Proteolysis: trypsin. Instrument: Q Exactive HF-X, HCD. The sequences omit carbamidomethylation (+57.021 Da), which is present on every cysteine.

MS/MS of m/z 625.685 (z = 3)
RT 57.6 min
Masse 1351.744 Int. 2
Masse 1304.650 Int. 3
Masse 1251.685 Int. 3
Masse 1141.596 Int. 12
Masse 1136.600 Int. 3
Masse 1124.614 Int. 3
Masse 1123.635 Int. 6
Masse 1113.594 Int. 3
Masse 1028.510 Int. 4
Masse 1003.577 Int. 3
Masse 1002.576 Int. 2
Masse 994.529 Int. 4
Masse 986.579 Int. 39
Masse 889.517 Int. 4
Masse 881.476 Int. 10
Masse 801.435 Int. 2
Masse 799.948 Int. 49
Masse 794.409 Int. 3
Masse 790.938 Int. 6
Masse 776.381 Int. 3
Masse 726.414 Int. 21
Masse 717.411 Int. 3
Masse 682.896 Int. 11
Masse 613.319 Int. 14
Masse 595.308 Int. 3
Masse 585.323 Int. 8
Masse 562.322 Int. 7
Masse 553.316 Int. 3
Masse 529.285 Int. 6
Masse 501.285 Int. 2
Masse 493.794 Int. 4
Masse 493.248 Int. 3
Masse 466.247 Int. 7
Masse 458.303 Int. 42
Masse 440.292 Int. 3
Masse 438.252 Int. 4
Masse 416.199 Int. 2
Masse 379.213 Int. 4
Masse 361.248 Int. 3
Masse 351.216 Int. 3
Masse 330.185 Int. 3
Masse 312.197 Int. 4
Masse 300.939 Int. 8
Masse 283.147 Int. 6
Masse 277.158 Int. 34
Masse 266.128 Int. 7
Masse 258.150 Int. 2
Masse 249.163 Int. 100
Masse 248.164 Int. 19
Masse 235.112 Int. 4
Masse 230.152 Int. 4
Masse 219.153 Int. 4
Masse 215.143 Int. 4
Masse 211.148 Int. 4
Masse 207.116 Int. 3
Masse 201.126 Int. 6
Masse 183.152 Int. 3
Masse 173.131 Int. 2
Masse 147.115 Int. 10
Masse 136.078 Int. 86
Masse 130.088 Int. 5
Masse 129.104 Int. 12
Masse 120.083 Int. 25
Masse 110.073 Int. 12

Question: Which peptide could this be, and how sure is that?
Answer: LYFSIGAHPGFNIPLTK
Conf.: high

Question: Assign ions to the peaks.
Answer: {"110.073": "imm(H)", "120.083": "imm(F)", "129.104": "y1-H2O", "130.088": "y1-NH3", "136.078": "imm(Y)", "147.115": "y1", "173.131": "internal-SI-CO", "183.152": "internal-IP-CO", "201.126": "internal-SI", "207.116": "internal-FS-CO", "211.148": "internal-IP", "215.143": "internal-LT", "230.152": "y2-H2O", "235.112": "internal-FS", "248.164": "y2", "249.163": "a2", "258.150": "internal-SIG", "266.128": "internal-GAH", "277.158": "b2", "312.197": "internal-PLT", "361.248": "y3", "379.213": "internal-IGAH", "416.199": "internal-PGFN", "440.292": "y4-H2O", "458.303": "y4", "493.248": "b4-H2O", "493.794": "y9²⁺", "529.285": "internal-PGFNI", "553.316": "y10-H2O²⁺", "562.322": "y10²⁺", "682.896": "y13²⁺", "717.411": "y14-H2O²⁺", "726.414": "y14²⁺", "790.938": "y15-H2O²⁺", "799.948": "y15²⁺", "881.476": "y16²⁺", "889.517": "y8", "986.579": "y9", "1123.635": "y10", "1251.685": "y12", "1304.650": "b12"}

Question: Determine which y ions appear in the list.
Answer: y1, y2, y3, y4, y8, y9, y10, y12, y13, y14, y15 and y16.

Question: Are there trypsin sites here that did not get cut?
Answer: No site was missed.

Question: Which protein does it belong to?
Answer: Aldose 1-epimerase family protein (RAK27_17895, A0AAW9KA81, Carnobacterium maltaromaticum), residues 137 to 153.